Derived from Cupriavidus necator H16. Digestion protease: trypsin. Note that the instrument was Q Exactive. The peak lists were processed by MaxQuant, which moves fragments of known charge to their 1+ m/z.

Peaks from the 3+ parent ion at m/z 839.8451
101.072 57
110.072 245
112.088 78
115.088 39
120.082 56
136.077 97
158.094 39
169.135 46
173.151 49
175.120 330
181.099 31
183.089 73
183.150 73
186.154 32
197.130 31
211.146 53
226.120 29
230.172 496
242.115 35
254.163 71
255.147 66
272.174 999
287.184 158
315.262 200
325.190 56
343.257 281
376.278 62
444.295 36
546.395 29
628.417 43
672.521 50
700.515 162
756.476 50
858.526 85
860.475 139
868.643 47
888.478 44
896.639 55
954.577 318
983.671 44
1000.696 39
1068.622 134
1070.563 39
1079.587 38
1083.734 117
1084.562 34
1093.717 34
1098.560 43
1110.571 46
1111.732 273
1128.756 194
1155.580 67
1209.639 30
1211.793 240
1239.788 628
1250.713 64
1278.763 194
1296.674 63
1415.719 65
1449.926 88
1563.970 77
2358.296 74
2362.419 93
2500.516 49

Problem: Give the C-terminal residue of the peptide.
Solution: R, arginine.

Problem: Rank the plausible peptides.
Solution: [+229.1629]-IK[+229.1629]PVSQQPLNPTQALGLVR
Estimated confidence: 99%
Alternatives: none found

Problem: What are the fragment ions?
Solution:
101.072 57 imm. Q
110.072 245 unknown
112.088 78 imm. R-NH3
115.088 39 unknown
120.082 56 unknown
136.077 97 unknown
158.094 39 y1-NH3
169.135 46 unknown
173.151 49 unknown
175.120 330 y1
181.099 31 unknown
183.089 73 unknown
183.150 73 unknown
186.154 32 unknown
197.130 31 unknown
211.146 53 unknown
226.120 29 unknown
230.172 496 whole tag
242.115 35 unknown
254.163 71 unknown
255.147 66 unknown
272.174 999 unknown
287.184 158 unknown
315.262 200 a1
325.190 56 internal PLN
343.257 281 b1
376.278 62 unknown
444.295 36 y4
546.395 29 unknown
628.417 43 y6
672.521 50 a2
700.515 162 b2
756.476 50 y7
858.526 85 unknown
860.475 139 unknown
868.643 47 a4
888.478 44 unknown
896.639 55 b4
954.577 318 y9
983.671 44 b5
1000.696 39 unknown
1068.622 134 y10
1070.563 39 unknown
1079.587 38 unknown
1083.734 117 a6
1084.562 34 unknown
1093.717 34 b6-H2O
1098.560 43 unknown
1110.571 46 unknown
1111.732 273 b6
1128.756 194 unknown
1155.580 67 unknown
1209.639 30 unknown
1211.793 240 a7
1239.788 628 b7
1250.713 64 unknown
1278.763 194 y12
1296.674 63 unknown
1415.719 65 unknown
1449.926 88 b9
1563.970 77 b10
2358.296 74 unknown
2362.419 93 unknown
2500.516 49 unknown